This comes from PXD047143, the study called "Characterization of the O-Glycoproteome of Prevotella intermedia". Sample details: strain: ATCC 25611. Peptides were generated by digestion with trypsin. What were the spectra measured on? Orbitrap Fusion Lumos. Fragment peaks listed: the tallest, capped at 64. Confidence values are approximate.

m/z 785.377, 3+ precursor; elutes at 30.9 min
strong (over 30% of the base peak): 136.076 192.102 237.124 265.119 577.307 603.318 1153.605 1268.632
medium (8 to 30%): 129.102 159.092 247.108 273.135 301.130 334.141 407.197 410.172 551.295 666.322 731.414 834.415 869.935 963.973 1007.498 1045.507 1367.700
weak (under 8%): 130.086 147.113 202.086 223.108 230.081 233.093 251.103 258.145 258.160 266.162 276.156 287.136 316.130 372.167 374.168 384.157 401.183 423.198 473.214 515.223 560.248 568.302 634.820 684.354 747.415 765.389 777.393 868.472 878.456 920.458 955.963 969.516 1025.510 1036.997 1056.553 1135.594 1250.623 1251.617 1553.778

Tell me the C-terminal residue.
Lysine, K.

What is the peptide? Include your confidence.
#1 YTYSTANWVDPSTHKPVMEK 99%

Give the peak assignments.
y1-H2O at 129.102; y1-NH3 at 130.086; Imm-Y at 136.076; y1 at 147.113; Imm-W at 159.092; internal-YS-CO at 223.108; internal-YS-H2O at 233.093; a2 at 237.124; b2-H2O at 247.108; internal-YS at 251.103; y2-H2O at 258.145; b2 at 265.119; internal-HK at 266.162; internal-NW-CO at 273.135; y2 at 276.156; internal-TAN at 287.136; internal-NW at 301.130; internal-ANW at 372.167; internal-STAN at 374.168; internal-WVD at 401.183; y3 at 407.197; b3-H2O at 410.172; internal-PSTH at 423.198; internal-TANW at 473.214; internal-NWVD at 515.223; internal-PSTHK at 551.295; y10-H2O 2+ at 568.302; y10 2+ at 577.307; y5 at 603.318; y11 2+ at 634.820; y12 2+ at 684.354; y6 at 731.414; y13 2+ at 777.393; y14 2+ at 834.415; y7 at 868.472; y15 2+ at 869.935; y16 2+ at 920.458; y17 2+ at 963.973; y8 at 969.516; y18-NH3 2+ at 1036.997; y18 2+ at 1045.507; y9 at 1056.553; y10-H2O at 1135.594; y10 at 1153.605; y11-H2O at 1250.623; y11-NH3 at 1251.617; y11 at 1268.632; y12 at 1367.700; y13 at 1553.778

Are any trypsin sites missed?
No site was missed.

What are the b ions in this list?
b2.

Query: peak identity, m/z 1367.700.
The peak at m/z 1367.700 belongs to y12, i.e. the last 12 residues (VDPSTHKPVMEK), charge 1+.

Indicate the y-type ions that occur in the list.
y1, y2, y3, y5, y6, y7, y8, y9, y10, y11, y12, y13, y14, y15, y16, y17 and y18.